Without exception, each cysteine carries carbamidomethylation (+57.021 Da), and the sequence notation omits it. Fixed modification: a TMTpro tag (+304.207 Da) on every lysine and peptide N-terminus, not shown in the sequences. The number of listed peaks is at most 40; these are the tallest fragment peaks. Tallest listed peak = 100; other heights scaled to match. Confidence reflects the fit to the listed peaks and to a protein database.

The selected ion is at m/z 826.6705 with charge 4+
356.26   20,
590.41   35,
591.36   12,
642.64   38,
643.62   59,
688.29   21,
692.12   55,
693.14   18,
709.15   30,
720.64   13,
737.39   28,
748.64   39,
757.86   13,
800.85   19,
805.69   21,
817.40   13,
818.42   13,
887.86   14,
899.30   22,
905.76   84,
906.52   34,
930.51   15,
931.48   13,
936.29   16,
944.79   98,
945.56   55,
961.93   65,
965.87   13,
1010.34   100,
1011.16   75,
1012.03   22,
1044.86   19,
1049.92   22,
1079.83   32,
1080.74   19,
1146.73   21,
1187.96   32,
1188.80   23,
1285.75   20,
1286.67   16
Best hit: GLDFPAIQHVINYDMPEEIENYVHR
Confidence: 99%
PTMs: only the fixed ones | Share of listed intensity explained: 60% | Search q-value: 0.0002 | Species: Homo sapiens
Fragment assignments:
356.26   20 = none,
590.41   35 = b3,
591.36   12 = b3 M+1,
642.64   38 = b9^2,
643.62   59 = y10^2,
688.29   21 = y5,
692.12   55 = b10^2,
693.14   18 = none,
709.15   30 = y11^2,
720.64   13 = none,
737.39   28 = b4,
748.64   39 = b11^2,
757.86   13 = none,
800.85   19 = y19^3,
805.69   21 = b12^2,
817.40   13 = y6,
818.42   13 = none,
887.86   14 = none,
899.30   22 = none,
905.76   84 = none,
906.52   34 = none,
930.51   15 = y7,
931.48   13 = none,
936.29   16 = none,
944.79   98 = b14^2,
945.56   55 = none,
961.93   65 = y15^2,
965.87   13 = none,
1010.34   100 = b15^2,
1011.16   75 = none,
1012.03   22 = none,
1044.86   19 = none,
1049.92   22 = none,
1079.83   32 = y17^2,
1080.74   19 = none,
1146.73   21 = b8,
1187.96   32 = b18^2,
1188.80   23 = none,
1285.75   20 = y10,
1286.67   16 = y10 M+1

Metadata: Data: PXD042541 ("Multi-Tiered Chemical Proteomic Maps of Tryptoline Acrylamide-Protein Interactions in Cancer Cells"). The sample material stems from Homo sapiens. Experimental condition: strain: Ramos; material: cells. The protein sample was treated with trypsin for digestion. Frag. method: CID. Fragment m/z values are accurate only to about 0.5.